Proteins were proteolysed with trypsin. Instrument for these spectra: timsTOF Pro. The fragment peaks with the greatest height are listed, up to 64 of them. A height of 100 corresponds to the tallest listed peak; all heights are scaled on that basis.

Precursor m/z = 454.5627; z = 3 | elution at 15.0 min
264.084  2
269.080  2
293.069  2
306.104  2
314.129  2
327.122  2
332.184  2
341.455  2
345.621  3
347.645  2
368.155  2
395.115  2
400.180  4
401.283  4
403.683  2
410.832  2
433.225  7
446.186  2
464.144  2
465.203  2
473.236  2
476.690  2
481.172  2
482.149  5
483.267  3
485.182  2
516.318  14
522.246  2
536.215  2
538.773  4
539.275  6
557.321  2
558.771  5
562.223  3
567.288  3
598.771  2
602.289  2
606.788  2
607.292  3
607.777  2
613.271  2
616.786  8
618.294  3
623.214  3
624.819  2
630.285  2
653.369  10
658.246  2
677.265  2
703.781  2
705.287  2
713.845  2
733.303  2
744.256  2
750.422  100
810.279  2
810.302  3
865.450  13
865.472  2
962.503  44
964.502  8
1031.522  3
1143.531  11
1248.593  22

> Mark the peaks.
ion	m/z
y3 +ILR	401.283
y4 +D	516.318
y5 +H	653.369
y6 +P	750.422
y7 +D	865.450
y7^2+	433.225
y8 +P	962.503
y9^2+ +N	538.773
y10^2+ +G	567.288
y11 +D	1248.593
b4	400.180
y8-NH3^2+	473.236
y10-NH3^2+	558.771
PDPHD internal	562.223

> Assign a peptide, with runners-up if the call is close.
  IDGNPDPHDILR, probability 0.99

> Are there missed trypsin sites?
Missed sites: 0.

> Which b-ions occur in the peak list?
b4.

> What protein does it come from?
DNA-directed RNA polymerase subunit beta' (rpoC, Q9AAU1), residues 1207 to 1218.

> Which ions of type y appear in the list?
y3, y4, y5, y6, y7, y8, y9, y10 and y11.